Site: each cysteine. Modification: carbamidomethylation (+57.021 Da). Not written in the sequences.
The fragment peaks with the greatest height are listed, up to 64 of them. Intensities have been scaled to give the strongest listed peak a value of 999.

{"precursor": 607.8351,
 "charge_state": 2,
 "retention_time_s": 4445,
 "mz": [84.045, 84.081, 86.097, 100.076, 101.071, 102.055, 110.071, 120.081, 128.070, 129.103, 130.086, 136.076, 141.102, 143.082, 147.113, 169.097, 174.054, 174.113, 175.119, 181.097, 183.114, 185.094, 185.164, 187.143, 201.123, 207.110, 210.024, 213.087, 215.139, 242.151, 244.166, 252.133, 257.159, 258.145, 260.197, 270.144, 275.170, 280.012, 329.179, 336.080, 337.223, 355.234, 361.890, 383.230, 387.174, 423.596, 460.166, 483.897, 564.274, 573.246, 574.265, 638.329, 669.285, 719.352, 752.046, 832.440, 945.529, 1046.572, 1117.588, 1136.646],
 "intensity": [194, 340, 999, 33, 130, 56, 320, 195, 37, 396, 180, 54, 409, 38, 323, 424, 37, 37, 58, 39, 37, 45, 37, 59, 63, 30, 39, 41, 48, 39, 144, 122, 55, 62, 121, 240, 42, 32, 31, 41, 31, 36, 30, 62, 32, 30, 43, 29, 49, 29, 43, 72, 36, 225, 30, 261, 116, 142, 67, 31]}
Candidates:
1. PATLLSEDQIK	confident, 99%
Modified residues: none
Elemental formula: C53H91N13O19
Theoretical neutral mass: 1213.6554 Da
Precursor error: +0.2 ppm
Bond coverage: 6 of 10
From protein: Eukaryotic translation initiation factor 3 subunit B (EIF3B, H0ZCV2)
Residues: 678-688
Organism: Taeniopygia guttata
Neutral mass: 1213.656 Da
Stretches of unproven order: P1-A2, S6-Q9
Identified fragments: [(147.113, "y1"), (260.197, "y2"), (719.352, "y6"), (832.440, "y7"), (945.529, "y8"), (1046.572, "y9"), (169.097, "b2"), (270.144, "b3"), (383.230, "b4"), (129.103, "y1-H2O"), (130.086, "y1-NH3"), (252.133, "b3-H2O"), (141.102, "a2"), (242.151, "a3"), (355.234, "a4"), (183.114, "int. LS-H2O"), (187.143, "int. TL-CO"), (201.123, "int. LS"), (215.139, "int. TL"), (460.166, "int. SEDQ"), (84.045, "E-H2O immonium"), (84.081, "K-NH3 immonium"), (86.097, "L/I immonium"), (101.071, "Q immonium"), (102.055, "E immonium")]

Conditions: The sample originates from Taeniopygia guttata. Sample details: run type: fraction series; extract: RIPA buffer protein extract, SDS-PAGE in-gel tryptic digest. Proteins were digested with trypsin. Instrument and fragmentation method: Q Exactive, HCD.